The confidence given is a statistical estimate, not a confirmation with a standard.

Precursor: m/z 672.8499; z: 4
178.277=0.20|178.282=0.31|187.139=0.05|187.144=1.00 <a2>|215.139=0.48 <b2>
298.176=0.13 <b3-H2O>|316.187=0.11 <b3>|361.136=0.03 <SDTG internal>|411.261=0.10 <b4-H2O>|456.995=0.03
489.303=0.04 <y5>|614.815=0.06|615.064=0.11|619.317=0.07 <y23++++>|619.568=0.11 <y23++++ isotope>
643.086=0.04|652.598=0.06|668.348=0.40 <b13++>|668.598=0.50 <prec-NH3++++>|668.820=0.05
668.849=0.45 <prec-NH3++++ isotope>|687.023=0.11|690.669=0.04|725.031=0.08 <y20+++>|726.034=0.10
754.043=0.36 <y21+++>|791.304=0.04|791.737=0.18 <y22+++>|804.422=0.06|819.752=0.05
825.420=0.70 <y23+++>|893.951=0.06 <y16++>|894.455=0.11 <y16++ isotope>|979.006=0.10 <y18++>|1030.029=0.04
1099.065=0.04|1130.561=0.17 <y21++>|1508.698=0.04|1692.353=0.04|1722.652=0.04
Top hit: TLTISDTGIGM(+15.99)TKDELEQHLGTIAK (probable, 90%)
Formula: C114H194N30O42S
Intensity explained: 78%
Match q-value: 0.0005
Protein match: Chaperone protein HtpG (htpG, P46208)
Protein's organism: Bacillus subtilis
Neutral mass: 2687.370 Da

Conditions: Derived from Bacillus subtilis subsp. subtilis str. 168. Sample details: strain: 168; material: cells, soluble proteome; treatment: in-cell crosslinking with DSSO; extract: crosslinked peptides enriched by cation exchange and size exclusion chromatography. Enzyme: trypsin. The instrument used was Orbitrap Fusion Lumos.